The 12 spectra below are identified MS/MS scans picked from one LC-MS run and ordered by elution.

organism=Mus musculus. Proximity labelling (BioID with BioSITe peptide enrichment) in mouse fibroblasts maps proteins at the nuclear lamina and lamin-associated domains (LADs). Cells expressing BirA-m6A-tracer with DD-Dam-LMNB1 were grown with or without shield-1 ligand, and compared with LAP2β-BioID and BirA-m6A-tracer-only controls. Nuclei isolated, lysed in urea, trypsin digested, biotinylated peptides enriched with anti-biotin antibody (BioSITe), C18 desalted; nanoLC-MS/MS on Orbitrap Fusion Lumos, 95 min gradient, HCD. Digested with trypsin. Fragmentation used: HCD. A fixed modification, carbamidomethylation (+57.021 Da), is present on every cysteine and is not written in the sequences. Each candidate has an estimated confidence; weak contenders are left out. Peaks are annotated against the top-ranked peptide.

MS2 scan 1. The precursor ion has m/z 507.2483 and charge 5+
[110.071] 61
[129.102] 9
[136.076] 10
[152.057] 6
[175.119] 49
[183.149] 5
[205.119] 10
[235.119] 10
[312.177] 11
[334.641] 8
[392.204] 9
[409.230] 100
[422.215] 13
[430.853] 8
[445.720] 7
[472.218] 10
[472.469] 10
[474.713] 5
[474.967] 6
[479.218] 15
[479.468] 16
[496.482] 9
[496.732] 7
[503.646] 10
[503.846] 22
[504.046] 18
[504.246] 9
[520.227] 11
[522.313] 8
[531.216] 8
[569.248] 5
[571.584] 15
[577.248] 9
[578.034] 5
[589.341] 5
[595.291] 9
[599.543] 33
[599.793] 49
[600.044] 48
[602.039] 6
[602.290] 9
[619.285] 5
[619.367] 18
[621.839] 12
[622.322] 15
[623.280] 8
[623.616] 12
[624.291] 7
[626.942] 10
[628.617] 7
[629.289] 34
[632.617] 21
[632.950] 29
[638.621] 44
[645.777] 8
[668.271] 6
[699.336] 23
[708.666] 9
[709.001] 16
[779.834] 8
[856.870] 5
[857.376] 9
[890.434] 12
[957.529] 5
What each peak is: imm. H = 110.071 | imm. Y = 136.076 | y1 = 175.119 | y3^2+ = 205.119 | PH internal = 235.119 | y2 = 312.177 | b6^2+ = 334.641 | y3-17 = 392.204 | y3 = 409.230 | b11^3+ = 430.853 | prec-18^5+ = 503.646 | prec-17^5+ = 503.846 | prec-17^5+ isotope = 504.046 | prec-17^5+ 2nd isotope = 504.246 | y4 = 522.313 | y5 = 619.367 | y11^2+ = 621.839 | y16^3+ = 622.322 | b17^3+ = 638.621 | b11^2+ = 645.777 | b6 = 668.271 | b19^3+ = 708.666 | b19^3+ isotope = 709.001 | b13-17^2+ = 779.834 | b15-17^2+ = 856.870 | b15-17^2+ isotope = 857.376 | y9 = 957.529
Likeliest peptide: HSGRDDTSRYDERPGPSPLPHR - probable
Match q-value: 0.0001; Source protein: U1 small nuclear ribonucleoprotein 70 kDa (Snrnp70, Q62376); Observed mass: 2531.205 Da

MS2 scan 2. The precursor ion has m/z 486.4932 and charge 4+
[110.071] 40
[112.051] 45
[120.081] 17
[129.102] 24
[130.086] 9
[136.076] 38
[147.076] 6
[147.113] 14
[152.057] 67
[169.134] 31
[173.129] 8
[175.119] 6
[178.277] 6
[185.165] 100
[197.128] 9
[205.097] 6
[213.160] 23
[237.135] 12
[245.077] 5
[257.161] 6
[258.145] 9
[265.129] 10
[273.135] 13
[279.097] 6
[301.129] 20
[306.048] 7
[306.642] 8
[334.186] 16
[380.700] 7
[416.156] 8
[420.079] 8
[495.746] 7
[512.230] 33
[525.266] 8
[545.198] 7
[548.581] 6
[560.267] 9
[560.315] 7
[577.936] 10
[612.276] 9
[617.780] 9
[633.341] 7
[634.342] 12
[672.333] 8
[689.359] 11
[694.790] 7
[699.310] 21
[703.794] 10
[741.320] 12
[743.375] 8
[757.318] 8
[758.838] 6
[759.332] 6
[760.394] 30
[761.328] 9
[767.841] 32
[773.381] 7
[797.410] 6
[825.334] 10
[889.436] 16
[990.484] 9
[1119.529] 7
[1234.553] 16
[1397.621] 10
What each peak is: imm. H = 110.071 | y1-18 = 129.102 | y1-17 = 130.086 | imm. Y = 136.076 | y1 = 147.113 | VP-28 internal = 169.134 | a2 = 185.165 | VP internal = 197.128 | b2 = 213.160 | VH internal = 237.135 | DE internal = 245.077 | y2-18 = 257.161 | y2-17 = 258.145 | HY-28 internal = 273.135 | YD internal = 279.097 | HY internal = 301.129 | PVH internal = 334.186 | y6^2+ = 380.700 | HYD internal = 416.156 | y8^2+ = 495.746 | y12^3+ = 512.230 | HYDE internal = 545.198 | y9^2+ = 560.267 | y4 = 560.315 | PVHYD internal = 612.276 | y10^2+ = 617.780 | y5-17 = 672.333 | y5 = 689.359 | y11^2+ = 699.310 | PVHYDE internal = 741.320 | y6-17 = 743.375 | y12-18^2+ = 758.838 | y12-17^2+ = 759.332 | y6 = 760.394 | y12^2+ = 767.841 | y7 = 889.436 | y8 = 990.484 | y9 = 1119.529 | y10 = 1234.553 | y11 = 1397.621
Likeliest peptide: LVPVHYDETEAEREQK - secure
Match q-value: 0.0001; Source protein: Neuroguidin (Ngdn, Q9DB96); Observed mass: 1941.944 Da

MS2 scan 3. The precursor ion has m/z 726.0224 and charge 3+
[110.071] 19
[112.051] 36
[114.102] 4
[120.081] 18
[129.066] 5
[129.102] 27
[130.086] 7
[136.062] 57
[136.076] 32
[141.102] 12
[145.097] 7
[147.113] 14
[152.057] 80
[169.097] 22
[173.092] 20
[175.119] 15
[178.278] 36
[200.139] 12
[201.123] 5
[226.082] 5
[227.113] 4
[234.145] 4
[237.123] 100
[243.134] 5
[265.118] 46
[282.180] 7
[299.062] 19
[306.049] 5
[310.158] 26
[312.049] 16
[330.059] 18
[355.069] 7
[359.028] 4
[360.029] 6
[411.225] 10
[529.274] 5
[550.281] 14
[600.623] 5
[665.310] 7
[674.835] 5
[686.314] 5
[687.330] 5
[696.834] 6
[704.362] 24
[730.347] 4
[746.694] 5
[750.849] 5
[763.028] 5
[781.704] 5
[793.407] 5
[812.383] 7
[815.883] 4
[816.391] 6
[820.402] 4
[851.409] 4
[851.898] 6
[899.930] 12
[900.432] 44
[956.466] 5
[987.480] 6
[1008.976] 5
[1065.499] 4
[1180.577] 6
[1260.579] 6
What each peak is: imm. H = 110.071 | y1-18 = 129.102 | y1-17 = 130.086 | imm. Y = 136.076 | y1 = 147.113 | y2 = 234.145 | a2 = 237.123 | b2 = 265.118 | IPA internal = 282.180 | PALE internal = 411.225 | y6 = 550.281 | y7 = 665.310 | y14-17^2+ = 686.314 | y8 = 793.407 | y16^2+ = 815.883 | y16^2+ isotope = 816.391 | y17^2+ = 851.409 | y18^2+ = 899.930 | y19^2+ = 956.466 | y10 = 987.480 | y13 = 1260.579
Likeliest peptide: TYIPALEQSADGHKDTGASSK - secure
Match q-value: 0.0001; Source protein: RNA-binding protein 10 (Rbm10, Q99KG3); Observed mass: 2175.045 Da

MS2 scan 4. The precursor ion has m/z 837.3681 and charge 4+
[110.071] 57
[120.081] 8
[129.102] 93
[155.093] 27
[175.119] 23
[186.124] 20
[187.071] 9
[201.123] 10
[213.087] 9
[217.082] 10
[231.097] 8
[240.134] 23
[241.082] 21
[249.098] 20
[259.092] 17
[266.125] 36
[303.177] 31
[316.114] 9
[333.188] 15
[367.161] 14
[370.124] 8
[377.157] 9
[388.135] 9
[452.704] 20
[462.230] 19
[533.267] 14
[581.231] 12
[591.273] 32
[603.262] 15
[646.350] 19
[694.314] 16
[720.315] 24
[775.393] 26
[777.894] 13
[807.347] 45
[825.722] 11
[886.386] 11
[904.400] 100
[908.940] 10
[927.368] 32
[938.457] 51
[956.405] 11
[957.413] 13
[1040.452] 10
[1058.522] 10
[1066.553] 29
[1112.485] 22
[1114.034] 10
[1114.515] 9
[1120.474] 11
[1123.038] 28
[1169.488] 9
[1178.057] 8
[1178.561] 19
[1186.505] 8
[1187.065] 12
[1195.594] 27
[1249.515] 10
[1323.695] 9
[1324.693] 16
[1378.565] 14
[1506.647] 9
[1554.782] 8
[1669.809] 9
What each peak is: y1 = 175.119 | b2 = 186.124 | y3 = 333.188 | PGPD internal = 367.161 | EEE-18 internal = 370.124 | EEE internal = 388.135 | y8^2+ = 452.704 | y4 = 462.230 | y5 = 591.273 | y6 = 720.315 | y7 = 807.347 | y8-18 = 886.386 | y8 = 904.400 | b11 = 1112.485 | y10 = 1120.474 | y11 = 1249.515 | y12 = 1378.565 | y13 = 1506.647
Likeliest peptide: GKPGPDTQSEDIEEEEVKEETDPSEEESAR - probable
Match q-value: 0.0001; Source protein: MKIAA0187 protein (Bms1, Q6ZQH0); Observed mass: 3345.443 Da

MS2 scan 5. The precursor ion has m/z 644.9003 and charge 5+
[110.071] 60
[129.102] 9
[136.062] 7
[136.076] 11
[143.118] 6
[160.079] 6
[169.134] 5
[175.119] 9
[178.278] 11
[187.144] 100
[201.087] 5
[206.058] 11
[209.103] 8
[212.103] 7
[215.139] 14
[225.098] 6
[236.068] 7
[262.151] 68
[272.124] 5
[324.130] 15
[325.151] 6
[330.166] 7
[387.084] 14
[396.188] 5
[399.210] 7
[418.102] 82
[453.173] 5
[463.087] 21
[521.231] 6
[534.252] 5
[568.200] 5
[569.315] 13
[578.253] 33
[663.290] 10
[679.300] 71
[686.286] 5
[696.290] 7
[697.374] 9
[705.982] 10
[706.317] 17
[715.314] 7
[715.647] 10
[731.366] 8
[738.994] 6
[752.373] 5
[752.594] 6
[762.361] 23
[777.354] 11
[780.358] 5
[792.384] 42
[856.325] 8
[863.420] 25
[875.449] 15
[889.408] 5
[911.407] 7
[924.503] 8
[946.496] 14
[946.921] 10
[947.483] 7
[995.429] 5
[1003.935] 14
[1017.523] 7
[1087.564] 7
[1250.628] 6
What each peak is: imm. H = 110.071 | y1 = 175.119 | a2 = 187.144 | AH internal = 209.103 | b2 = 215.139 | y2 = 262.151 | DAH internal = 324.130 | b6-18^2+ = 325.151 | b3 = 330.166 | DAHE internal = 453.173 | y5 = 521.231 | y6 = 578.253 | y7 = 679.300 | y8 = 792.384 | y9 = 863.420
Likeliest peptide: TLDAHEDKVWGLHCSQLDDHAITGGSDSR - probable
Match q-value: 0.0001; Source protein: Transducin beta-like protein 3 (Tbl3, Q8C4J7); Observed mass: 3219.465 Da

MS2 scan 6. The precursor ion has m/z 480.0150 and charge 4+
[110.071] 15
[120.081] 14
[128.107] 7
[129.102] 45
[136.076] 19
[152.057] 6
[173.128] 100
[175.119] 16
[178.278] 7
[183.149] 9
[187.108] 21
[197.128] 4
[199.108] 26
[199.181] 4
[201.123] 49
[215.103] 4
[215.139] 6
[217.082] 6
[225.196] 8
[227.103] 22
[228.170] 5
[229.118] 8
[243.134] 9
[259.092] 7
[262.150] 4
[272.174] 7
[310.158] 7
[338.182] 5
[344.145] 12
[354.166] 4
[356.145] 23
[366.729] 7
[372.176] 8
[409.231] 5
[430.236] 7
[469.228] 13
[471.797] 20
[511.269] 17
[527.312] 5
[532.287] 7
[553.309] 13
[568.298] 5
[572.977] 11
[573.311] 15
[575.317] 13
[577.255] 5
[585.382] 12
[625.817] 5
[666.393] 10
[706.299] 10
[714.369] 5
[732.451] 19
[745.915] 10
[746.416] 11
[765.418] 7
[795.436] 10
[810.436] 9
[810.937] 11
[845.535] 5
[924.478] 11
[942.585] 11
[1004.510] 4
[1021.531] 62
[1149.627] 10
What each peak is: imm. Y = 136.076 | a2 = 173.128 | y1 = 175.119 | VP internal = 197.128 | PE-28 internal = 199.108 | b2 = 201.123 | EL-28 internal = 215.139 | PE internal = 227.103 | VK internal = 228.170 | EL internal = 243.134 | EE internal = 259.092 | y2 = 338.182 | EEL-18 internal = 354.166 | PEE internal = 356.145 | EEL internal = 372.176 | PEEL internal = 469.228 | y8^2+ = 511.269 | y4 = 553.309 | PEELV internal = 568.298 | y14^3+ = 572.977 | y14^3+ isotope = 573.311 | y9^2+ = 575.317 | y5 = 666.393 | y12^2+ = 745.915 | y12^2+ isotope = 746.416 | y6 = 795.436 | y13^2+ = 810.436 | y13^2+ isotope = 810.937 | y7 = 924.478 | y8-17 = 1004.510 | y8 = 1021.531 | y9 = 1149.627
Likeliest peptide: TVPEELVKPEELSKYR - secure
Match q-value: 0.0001; Source protein: Pre-mRNA-processing factor 19 (Prpf19, Q99KP6); Observed mass: 1916.031 Da

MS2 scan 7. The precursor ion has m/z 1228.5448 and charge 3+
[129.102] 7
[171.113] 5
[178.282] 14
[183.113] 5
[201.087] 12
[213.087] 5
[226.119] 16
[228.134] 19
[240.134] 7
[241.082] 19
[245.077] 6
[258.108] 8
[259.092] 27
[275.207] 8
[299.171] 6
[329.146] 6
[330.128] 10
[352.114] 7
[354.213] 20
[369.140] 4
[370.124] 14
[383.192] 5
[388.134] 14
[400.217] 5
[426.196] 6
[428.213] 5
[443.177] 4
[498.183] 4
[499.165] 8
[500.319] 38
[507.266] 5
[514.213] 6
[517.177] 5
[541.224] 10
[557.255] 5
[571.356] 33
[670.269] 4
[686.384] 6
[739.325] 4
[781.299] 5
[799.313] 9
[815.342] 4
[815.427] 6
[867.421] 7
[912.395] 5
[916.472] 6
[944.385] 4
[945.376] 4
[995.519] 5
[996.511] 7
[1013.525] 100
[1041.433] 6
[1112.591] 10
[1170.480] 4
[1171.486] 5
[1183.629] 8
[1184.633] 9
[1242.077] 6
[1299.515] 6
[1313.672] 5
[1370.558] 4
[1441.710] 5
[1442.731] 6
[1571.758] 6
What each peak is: y1-18 = 129.102 | AV internal = 171.113 | AE internal = 201.087 | PQ internal = 226.119 | b3 = 228.134 | PAA internal = 240.134 | EE-18 internal = 241.082 | ED internal = 245.077 | AGE internal = 258.108 | EE internal = 259.092 | y2 = 275.207 | b4 = 299.171 | AAGE internal = 329.146 | AEE internal = 330.128 | PQK internal = 354.213 | EEE-18 internal = 370.124 | EEE internal = 388.134 | a5 = 400.217 | PAAGE internal = 426.196 | b5 = 428.213 | PTED internal = 443.177 | y4 = 500.319 | y9^2+ = 507.266 | PTEDA internal = 514.213 | EEEE internal = 517.177 | PAAGED internal = 541.224 | b6 = 557.255 | y5 = 571.356 | y6 = 686.384 | b8 = 815.342 | y7 = 815.427 | y8 = 916.472 | b9 = 944.385 | y9-18 = 995.519 | y9 = 1013.525 | y10 = 1112.591 | y11 = 1183.629 | y11 isotope = 1184.633 | b12 = 1299.515 | b13 = 1370.558 | y13 = 1441.710
Likeliest peptide: GAVAEEEEEEEPAAGEDEELEEEAVPTEDAPQKK - secure
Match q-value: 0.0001; Source protein: Small subunit processome component 20 homolog (Utp20, Q5XG71); Observed mass: 3682.613 Da

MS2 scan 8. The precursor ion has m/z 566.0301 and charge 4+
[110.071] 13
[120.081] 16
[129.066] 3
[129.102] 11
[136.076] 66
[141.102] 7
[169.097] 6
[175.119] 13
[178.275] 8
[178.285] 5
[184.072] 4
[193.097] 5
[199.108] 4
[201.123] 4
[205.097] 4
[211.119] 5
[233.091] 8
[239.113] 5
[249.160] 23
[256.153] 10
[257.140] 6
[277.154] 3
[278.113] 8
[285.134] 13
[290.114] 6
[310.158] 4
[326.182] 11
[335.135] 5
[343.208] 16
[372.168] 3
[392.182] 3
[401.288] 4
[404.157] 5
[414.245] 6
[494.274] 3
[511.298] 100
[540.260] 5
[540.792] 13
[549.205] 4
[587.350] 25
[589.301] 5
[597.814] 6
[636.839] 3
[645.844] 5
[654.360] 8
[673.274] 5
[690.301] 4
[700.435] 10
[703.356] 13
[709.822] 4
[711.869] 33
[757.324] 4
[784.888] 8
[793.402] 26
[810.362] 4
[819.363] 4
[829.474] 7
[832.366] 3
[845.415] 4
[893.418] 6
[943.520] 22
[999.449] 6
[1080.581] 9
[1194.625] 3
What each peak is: imm. H = 110.071 | imm. F = 120.081 | imm. Y = 136.076 | PA-28 internal = 141.102 | PA internal = 169.097 | y1 = 175.119 | SL internal = 201.123 | y5^2+ = 256.153 | a2 = 257.140 | b2 = 285.134 | y3-17 = 326.182 | y3 = 343.208 | b3 = 372.168 | b6-18^2+ = 392.182 | y4 = 414.245 | y5-17 = 494.274 | y5 = 511.298 | b5 = 673.274 | b11-18^2+ = 709.822 | b13-18^2+ = 810.362 | b13^2+ = 819.363
Likeliest peptide: HFSWDKYLEETNSLPAPAR - probable
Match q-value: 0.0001; Source protein: Lethal(3)malignant brain tumor-like protein 3 (L3mbtl3, Q8BLB7); Observed mass: 2260.091 Da
Likely co-fragmented peptide: LYDLNHNEIGELIR, 3+, precursor 566.97. Ions: b2 = 277.154 | y3 = 401.288 | y5 = 587.350 | y6 = 700.435 | y7 = 829.474 | y8 = 943.520 | b8 = 999.449 | y9 = 1080.581 | y10 = 1194.625

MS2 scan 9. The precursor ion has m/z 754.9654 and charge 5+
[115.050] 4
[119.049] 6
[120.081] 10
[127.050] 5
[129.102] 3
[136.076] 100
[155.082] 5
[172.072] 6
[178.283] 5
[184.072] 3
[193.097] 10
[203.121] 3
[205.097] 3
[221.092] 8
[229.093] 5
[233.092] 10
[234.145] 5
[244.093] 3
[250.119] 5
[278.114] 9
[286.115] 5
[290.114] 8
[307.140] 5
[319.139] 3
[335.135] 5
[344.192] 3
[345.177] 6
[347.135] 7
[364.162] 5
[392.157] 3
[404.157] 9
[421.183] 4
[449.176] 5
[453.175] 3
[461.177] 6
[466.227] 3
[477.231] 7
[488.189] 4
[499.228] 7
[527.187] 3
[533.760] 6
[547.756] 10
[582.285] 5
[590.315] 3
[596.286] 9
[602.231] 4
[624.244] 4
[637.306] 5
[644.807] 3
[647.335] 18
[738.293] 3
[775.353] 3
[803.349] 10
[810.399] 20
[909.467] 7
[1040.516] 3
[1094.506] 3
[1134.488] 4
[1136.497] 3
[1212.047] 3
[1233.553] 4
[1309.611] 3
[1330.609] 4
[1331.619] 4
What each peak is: y1-18 = 129.102 | imm. Y = 136.076 | GP internal = 155.082 | a2 = 193.097 | b2 = 221.092 | y2 = 234.145 | DQ internal = 244.093 | y3-18 = 344.192 | y3-17 = 345.177 | PHAD internal = 421.183 | y4 = 477.231 | b9^2+ = 499.228 | b10^2+ = 547.756 | y5 = 590.315 | b11^2+ = 596.286 | b12^2+ = 644.807 | y6 = 647.335 | a7 = 775.353 | b7 = 803.349 | y7 = 810.399 | y8 = 909.467 | y9 = 1040.516 | b10 = 1094.506 | b25^2+ = 1309.611
Likeliest peptide: YGPQYGHPPPPPPPPDYGPHADSPVLMVYGLDQSK - probable
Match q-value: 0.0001; Source protein: Heterogeneous nuclear ribonucleoprotein L (Hnrnpl, Q8R081); Observed mass: 3769.791 Da

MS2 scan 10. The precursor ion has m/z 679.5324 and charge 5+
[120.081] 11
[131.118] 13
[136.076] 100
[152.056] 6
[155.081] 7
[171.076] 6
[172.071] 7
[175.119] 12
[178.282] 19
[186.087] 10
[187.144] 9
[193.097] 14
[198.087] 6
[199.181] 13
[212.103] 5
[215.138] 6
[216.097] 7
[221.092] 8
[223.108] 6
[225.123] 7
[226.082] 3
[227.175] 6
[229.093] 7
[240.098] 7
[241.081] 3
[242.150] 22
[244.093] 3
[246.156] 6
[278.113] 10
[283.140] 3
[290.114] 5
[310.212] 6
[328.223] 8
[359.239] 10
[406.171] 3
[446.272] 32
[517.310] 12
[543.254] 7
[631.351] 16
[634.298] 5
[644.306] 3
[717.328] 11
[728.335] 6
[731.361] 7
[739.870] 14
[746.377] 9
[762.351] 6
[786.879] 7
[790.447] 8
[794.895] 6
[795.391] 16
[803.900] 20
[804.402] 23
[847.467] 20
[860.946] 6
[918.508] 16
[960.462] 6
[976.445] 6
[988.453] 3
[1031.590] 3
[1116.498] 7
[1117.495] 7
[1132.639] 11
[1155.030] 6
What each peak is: imm. F = 120.081 | y1 = 175.119 | b2-17 = 225.123 | b2 = 242.150 | y2 = 246.156 | y3 = 359.239 | y4 = 446.272 | y5 = 517.310 | QREE internal = 543.254 | y6 = 631.351 | y13-17^2+ = 731.361 | y13^2+ = 739.870 | y7 = 746.377 | y14-18^2+ = 794.895 | y14-17^2+ = 795.391 | y14^2+ = 803.900 | y14^2+ isotope = 804.402
Likeliest peptide: LQEEMLQREEAESTLQSFRQDVDNASLAR - probable
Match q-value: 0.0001; Source protein: Vimentin (Vim, P20152); Observed mass: 3392.626 Da
Likely co-fragmented peptide: IITLAGPTNAIFK, 2+, precursor 679.91. Ions: b2 = 227.175 | b3 = 328.223 | y7 = 790.447 | y8 = 847.467 | y9 = 918.508 | y10 = 1031.590 | y11 = 1132.639

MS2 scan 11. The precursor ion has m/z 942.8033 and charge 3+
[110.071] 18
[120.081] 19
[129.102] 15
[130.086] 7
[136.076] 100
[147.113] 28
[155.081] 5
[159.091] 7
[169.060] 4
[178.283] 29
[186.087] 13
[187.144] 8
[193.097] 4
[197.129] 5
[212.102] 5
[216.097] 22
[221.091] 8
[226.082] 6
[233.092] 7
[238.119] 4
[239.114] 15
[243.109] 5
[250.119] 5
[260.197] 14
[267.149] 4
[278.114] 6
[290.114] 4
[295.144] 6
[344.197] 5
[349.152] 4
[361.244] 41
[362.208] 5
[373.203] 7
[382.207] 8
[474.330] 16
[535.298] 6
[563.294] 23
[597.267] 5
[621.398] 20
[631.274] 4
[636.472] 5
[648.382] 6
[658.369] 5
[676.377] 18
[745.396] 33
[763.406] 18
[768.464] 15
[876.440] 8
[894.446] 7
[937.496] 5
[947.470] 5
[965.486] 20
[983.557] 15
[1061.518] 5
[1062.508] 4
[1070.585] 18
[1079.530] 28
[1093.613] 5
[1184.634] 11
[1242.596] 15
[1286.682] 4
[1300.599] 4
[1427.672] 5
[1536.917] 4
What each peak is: imm. H = 110.071 | imm. F = 120.081 | y1-18 = 129.102 | y1-17 = 130.086 | imm. Y = 136.076 | y1 = 147.113 | GP internal = 155.081 | AN internal = 186.087 | YG-28 internal = 193.097 | GPG internal = 212.102 | NT internal = 216.097 | YG internal = 221.091 | b2 = 239.114 | QN internal = 243.109 | NY-28 internal = 250.119 | y2 = 260.197 | FF-28 internal = 267.149 | NY internal = 278.114 | SMA internal = 290.114 | FF internal = 295.144 | FIT-18 internal = 344.197 | ANY internal = 349.152 | y3 = 361.244 | FIT internal = 362.208 | b8-18^2+ = 373.203 | b8^2+ = 382.207 | y4 = 474.330 | a6 = 535.298 | b6 = 563.294 | y5 = 621.398 | a7 = 648.382 | b7-18 = 658.369 | b7 = 676.377 | b8-18 = 745.396 | b8 = 763.406 | y6 = 768.464 | b9-18 = 876.440 | b9 = 894.446 | a10 = 937.496 | b10-18 = 947.470 | b10 = 965.486 | y8 = 983.557 | b11-18 = 1061.518 | b11-17 = 1062.508 | y9 = 1070.585 | b11 = 1079.530 | y10 = 1184.634 | b12 = 1242.596 | b14 = 1427.672
Likeliest peptide: HTGPGLLSMANYGQNTNSSQFFITLK - secure
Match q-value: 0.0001; Source protein: E3 SUMO-protein ligase RanBP2 (Ranbp2, Q9ERU9); Observed mass: 2825.388 Da

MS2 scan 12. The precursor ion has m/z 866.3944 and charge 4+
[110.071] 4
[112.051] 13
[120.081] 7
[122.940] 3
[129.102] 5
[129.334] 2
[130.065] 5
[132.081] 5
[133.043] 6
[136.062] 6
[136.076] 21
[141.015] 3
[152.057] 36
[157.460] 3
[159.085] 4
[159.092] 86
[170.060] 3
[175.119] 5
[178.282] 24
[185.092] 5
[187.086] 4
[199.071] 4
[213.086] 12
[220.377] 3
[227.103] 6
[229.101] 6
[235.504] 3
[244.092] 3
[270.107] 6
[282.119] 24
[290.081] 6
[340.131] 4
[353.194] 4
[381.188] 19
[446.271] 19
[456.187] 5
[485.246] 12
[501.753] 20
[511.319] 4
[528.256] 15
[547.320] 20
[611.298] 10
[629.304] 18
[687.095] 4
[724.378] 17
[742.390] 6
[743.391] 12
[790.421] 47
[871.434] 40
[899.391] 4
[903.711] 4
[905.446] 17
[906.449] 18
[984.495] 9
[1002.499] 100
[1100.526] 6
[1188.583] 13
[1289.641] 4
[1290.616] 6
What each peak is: imm. H = 110.071 | imm. F = 120.081 | imm. C(cam) = 133.043 | imm. W = 159.092 | y1 = 175.119 | PD-28 internal = 185.092 | PD internal = 213.086 | EP internal = 227.103 | PM internal = 229.101 | QD internal = 244.092 | PDG internal = 270.107 | b3 = 282.119 | CE internal = 290.081 | a4 = 353.194 | b4 = 381.188 | y4 = 446.271 | WPDG internal = 456.187 | y9^2+ = 501.753 | b5 = 528.256 | y5 = 547.320 | b6-18 = 611.298 | b6 = 629.304 | b7-18 = 724.378 | b7 = 742.390 | y7 = 790.421 | b8 = 871.434 | y8 = 905.446 | y8 isotope = 906.449 | y9-18 = 984.495 | y9 = 1002.499 | y10 = 1188.583
Likeliest peptide: SGHVFTIEPMICEGGWQDETWPDGWTAVTR - probable
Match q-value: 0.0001; Observed mass: 3461.548 Da